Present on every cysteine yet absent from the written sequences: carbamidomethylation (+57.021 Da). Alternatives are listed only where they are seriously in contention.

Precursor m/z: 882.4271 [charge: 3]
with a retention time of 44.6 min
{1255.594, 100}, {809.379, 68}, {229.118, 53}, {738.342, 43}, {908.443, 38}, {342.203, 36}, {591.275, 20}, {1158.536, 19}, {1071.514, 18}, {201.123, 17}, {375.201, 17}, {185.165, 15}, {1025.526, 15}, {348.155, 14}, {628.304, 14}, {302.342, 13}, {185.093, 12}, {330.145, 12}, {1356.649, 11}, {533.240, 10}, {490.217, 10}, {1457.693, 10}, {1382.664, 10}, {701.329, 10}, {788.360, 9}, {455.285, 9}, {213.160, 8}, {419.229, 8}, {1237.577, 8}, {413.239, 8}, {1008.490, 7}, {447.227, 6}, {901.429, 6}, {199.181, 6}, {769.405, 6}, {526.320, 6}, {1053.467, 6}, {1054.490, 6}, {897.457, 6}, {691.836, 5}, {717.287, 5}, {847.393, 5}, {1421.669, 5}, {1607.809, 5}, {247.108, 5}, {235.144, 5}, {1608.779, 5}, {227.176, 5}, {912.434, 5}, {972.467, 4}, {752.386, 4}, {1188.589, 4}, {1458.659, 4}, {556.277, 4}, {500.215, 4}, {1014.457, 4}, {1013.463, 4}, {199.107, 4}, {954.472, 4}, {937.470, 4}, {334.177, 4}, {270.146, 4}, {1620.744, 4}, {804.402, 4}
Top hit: VEIIANEQGAYTTPSYVAFTDAER
Match confidence: firm
Modifications: none; Molecular formula: C117H177N29O41; Monoisotopic mass: 2644.2657 Da; Share of listed intensity explained: 78%; Backbone bonds with an ion: 19 of 23; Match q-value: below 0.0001; Measured neutral mass: 2644.259 Da
Identified fragments: y3 (375.201), y4 (490.217), y5 (591.275), y6 (738.342), y7 (809.379), y8 (908.443), y9 (1071.514), y10 (1158.536), y11 (1255.594), y11^2+ (628.304), y12 (1356.649), y13 (1457.693), y14 (1620.744), b2 (229.118), b3 (342.203), b4 (455.285), b5 (526.320), b7 (769.405), b8 (897.457), b9 (954.472), b10 (1025.526), b11 (1188.589), y9-NH3 (1054.490), y11-H2O (1237.577), b7-NH3 (752.386), b9-NH3 (937.470), b10-NH3 (1008.490), a2 (201.123), internal PS (185.093), internal TP (199.107), internal II-CO (199.181), internal II (227.176), internal PSY-H2O (330.145), internal YVA (334.177), internal PSY (348.155), internal VAFT (419.229), internal PSYV (447.227)

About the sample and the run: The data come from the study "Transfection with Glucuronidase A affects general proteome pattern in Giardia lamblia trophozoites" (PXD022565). The material is from Giardia duodenalis assemblage B. The study tests how stable transfection with a plasmid expressing a foreign gene (E. coli glucuronidase A, GusA, with a puromycin resistance marker) changes the whole proteome of Giardia lamblia WBC6 trophozoites. Untransfected and GusA-transfected trophozoites were compared by label-free shotgun proteomics with three biological replicates each and three repeat injections. Sample details: strain: WBC6; material: trophozoites; genotype: wild type (untransfected); medium: modified TYI-S-33. Proteolytic enzyme: trypsin. Note that the data were acquired on Q Exactive HF with HCD fragmentation.